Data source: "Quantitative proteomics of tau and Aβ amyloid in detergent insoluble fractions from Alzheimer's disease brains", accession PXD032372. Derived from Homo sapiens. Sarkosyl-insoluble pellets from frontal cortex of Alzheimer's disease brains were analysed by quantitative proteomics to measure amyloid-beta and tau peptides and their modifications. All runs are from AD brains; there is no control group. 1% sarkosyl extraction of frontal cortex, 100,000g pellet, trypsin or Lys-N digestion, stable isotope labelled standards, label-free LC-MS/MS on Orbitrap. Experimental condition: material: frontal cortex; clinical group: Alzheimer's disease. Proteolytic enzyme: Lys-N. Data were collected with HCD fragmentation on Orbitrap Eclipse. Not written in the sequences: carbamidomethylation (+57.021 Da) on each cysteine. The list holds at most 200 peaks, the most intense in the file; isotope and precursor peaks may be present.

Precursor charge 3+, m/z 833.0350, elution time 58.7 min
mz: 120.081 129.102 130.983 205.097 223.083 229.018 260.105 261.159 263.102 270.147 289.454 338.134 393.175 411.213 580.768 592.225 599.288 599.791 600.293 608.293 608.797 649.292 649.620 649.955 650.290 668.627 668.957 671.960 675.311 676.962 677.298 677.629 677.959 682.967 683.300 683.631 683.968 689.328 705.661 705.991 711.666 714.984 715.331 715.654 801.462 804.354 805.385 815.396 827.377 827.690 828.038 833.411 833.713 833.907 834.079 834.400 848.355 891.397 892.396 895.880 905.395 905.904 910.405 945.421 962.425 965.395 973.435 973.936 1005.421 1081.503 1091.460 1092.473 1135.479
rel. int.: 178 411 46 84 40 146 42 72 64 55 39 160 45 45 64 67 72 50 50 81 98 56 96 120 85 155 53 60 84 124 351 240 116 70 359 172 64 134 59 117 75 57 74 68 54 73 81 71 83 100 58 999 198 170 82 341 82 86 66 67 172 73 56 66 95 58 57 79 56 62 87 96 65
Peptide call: KTCVADESAENCDKSLHTLFGD
Match probability: 0.90
Not ruled out: none
Mods: only the fixed ones
Formula: C102H161N29O40S2
Monoisotopic mass: 2496.0897 Da
Precursor error: -2.6 ppm
Source protein: Albumin (ALB, P02768)
Protein positions: 75-96
Species: Homo sapiens
Order taken from the database: K1-D6, N11-S15, T18-L19, F20-D22
Assigned peaks: 120.081 imm(F) | 338.134 y3 | 675.311 b6 | 689.328 y6 | 804.354 b7 | 827.377 p-NH3(3+) | 848.355 b15(2+) | 891.397 b8 | 892.396 b8 iso1 | 895.880 b16-H2O(2+) | 962.425 b9 | 973.435 b17(2+) | 973.936 b17(2+) iso1 | 1091.460 b10 | 1092.473 b10 iso1